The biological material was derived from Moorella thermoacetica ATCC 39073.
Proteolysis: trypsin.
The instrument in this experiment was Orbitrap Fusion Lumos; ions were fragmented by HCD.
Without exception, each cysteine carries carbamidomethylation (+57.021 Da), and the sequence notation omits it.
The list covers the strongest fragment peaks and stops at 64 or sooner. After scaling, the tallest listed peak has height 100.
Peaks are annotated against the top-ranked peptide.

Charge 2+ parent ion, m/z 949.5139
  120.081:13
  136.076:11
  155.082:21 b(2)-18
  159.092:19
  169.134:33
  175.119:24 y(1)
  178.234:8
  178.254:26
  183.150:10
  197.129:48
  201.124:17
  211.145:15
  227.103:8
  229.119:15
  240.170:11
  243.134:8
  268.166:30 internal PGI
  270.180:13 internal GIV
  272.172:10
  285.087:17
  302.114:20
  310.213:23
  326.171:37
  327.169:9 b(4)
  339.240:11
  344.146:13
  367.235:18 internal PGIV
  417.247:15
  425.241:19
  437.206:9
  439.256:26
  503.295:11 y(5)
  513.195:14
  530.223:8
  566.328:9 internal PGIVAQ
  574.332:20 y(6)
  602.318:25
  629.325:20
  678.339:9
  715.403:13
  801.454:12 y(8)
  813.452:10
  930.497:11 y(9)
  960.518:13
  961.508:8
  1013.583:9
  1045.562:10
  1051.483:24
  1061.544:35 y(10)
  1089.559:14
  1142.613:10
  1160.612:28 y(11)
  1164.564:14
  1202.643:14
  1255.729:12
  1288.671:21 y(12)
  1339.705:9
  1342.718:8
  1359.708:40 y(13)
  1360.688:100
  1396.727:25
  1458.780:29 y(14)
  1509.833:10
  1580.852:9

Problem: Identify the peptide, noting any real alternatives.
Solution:
* ATPGIVAQVMEQVAGLTGR (almost certain)

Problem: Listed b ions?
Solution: b4.

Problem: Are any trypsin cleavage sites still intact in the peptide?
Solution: No site was missed.